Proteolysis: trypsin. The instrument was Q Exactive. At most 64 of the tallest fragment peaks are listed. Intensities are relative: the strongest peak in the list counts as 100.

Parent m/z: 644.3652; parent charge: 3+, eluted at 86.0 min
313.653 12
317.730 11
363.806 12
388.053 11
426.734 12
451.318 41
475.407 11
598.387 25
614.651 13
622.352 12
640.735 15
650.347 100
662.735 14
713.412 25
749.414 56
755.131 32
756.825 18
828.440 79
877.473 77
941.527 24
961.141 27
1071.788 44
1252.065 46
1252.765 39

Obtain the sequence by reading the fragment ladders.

The precursor ion at m/z 644.3652 carries charge 3+, so its neutral mass is 1930.074 Da.

y series, reading in from the C-terminus, initial value water plus a proton (19.018):
y1 451.318: +432.300 = K(+304.21)
y2 598.387: +147.069 = F
y3 713.412: +115.025 = D
y4 828.440: +115.028 = D
y5 941.527: +113.087 = L/I
End of the y ladder to MH+: 989.55 = a stretch of undetermined residues

b ladder from the N-terminus, baseline proton = 1.007:
b 650.347: +649.340 = a stretch of undetermined residues
b 749.414: +99.067 = V
b 877.473: +128.059 = Q

b 877.473 plus y 941.527 differs from the neutral mass plus two protons by 113.09 = L/I

That gives <649.340>VQLLDDFK[+304.2071]; these steps do not settle the rest. Leu and Ile weigh the same, so both are written L.

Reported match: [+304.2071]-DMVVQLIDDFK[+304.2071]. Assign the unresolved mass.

[+304.2071]-DMV accounts for the 649.340 gap (calc. 649.343).
Whole peptide: calculated 1930.073 Da, measured 1930.074.

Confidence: almost certain
Explained peaks: {"451.318": "y1", "598.387": "y2", "713.412": "y3", "828.440": "y4", "941.527": "y5", "650.347": "b3", "749.414": "b4", "877.473": "b5", "622.352": "a3"}